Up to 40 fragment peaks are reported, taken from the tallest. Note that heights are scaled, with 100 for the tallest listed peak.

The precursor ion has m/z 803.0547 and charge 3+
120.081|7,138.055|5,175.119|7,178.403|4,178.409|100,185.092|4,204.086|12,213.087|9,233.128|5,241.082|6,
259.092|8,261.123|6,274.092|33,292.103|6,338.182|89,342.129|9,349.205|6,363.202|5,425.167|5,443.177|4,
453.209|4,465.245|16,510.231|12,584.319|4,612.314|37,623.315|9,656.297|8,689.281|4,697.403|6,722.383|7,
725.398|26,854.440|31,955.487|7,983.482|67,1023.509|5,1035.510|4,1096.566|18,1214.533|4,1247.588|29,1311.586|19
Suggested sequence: (tmtpro)-C(cam)FIEEIPDETM(ox)VIGN(deam)YR
Reliability: near certain
Could also be: none
Modified residues: a TMTpro tag on the N-terminus, carbamidomethylation on C1, oxidation on M11 and deamidation on N15; Elemental formula: C99[13C]7H164N22[15N]2O35S2; Precursor mass error: +0.6 ppm; Bonds covered: 13 of 16; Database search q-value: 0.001; Order not fixed by the main ion series: D8-M11
What each peak is: 175.119 (y1 +R) | 338.182 (y2 +Y) | 453.209 (y3 +N(deam)) | 510.231 (y4 +G) | 623.315 (y5 +I) | 722.383 (y6 +V) | 1214.533 (y10) | 1311.586 (y11 +P) | 656.297 (y11++) | 465.245 (b1 +(tmtpro)-C(cam)) | 612.314 (b2 +F) | 725.398 (b3 +I) | 854.440 (b4 +E) | 983.482 (b5 +E) | 1096.566 (b6 +I) | 1035.510 (y9-CH4SO) | 1247.588 (y11-CH4SO) | 584.319 (a2) | 697.403 (a3) | 955.487 (a5) | 185.092 (int(PD-CO)) | 213.087 (int(PD)) | 241.082 (int(EE-H2O)) | 259.092 (int(EE)) | 342.129 (int(PDE)) | 443.177 (int(PDET)) | 689.281 (int(PDETM(ox)V)) | 120.081 (immonium F)

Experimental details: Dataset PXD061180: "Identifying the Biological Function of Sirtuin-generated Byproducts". This one is from Homo sapiens. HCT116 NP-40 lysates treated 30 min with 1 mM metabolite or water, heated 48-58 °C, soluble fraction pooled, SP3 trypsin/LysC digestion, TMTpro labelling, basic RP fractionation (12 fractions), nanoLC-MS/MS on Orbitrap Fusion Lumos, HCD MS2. The sample: strain: HCT116; material: cell lysate; extract: soluble fraction after 48-58 °C heat gradient; multiplexed treatments: water control, O-acetyl-ADP-ribose, ADP-ribose, nicotinamide, NAD, AMP (1 mM each). For digestion, trypsin was used. Instrument: Orbitrap Fusion Lumos (fragmentation by HCD).